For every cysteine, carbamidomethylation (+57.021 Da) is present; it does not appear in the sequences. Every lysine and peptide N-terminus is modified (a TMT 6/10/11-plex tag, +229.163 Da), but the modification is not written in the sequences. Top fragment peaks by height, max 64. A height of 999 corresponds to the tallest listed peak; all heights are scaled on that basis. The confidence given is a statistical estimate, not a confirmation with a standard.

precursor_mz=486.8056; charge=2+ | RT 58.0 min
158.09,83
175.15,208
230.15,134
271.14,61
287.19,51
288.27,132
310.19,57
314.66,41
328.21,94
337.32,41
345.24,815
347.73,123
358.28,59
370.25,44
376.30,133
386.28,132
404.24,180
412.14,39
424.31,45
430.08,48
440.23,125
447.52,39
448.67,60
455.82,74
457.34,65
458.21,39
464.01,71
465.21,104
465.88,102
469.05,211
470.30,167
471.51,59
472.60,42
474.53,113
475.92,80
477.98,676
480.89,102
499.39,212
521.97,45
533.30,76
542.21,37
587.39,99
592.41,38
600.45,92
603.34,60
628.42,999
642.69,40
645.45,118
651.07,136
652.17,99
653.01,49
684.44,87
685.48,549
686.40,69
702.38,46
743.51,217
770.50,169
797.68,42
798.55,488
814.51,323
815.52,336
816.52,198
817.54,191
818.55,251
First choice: GVLEGIR
Estimated probability: 75%
Runners-up: GVLEGLR (prob. 25%)
The I/L forms fit the peaks equally well.
Measured neutral mass: 971.597 Da
Peak annotations (top candidate): 628.42 b4 | 345.24 y3 | 477.98 prec-H2O++ | 685.48 b5 | 798.55 b6 | 499.39 b3 | 175.15 y1 | 770.50 a6 | 288.27 y2 | 386.28 b2 | 587.39 y5 | 328.21 y3-NH3 | 600.45 a4 | 158.09 y1-NH3 | 457.34 y4-NH3 | 271.14 y2-NH3 | 358.28 a2 | 287.19 b1

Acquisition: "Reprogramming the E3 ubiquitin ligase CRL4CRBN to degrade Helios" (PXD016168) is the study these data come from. This sample is of Homo sapiens origin. Experimental condition: run type: fraction series; strain: Jurkat; material: cells; health: T-cell acute lymphoblastic leukemia cell line; time: 4 hours; tmt channels: vehicle (DMSO) x3, ALV1 1 µM, ALV2 1 µM; fraction: 15. The protease used was trypsin. Spectra from Orbitrap Fusion Lumos, fragmentation method CID. Fragment masses are of low resolution, good to about 0.5 m/z.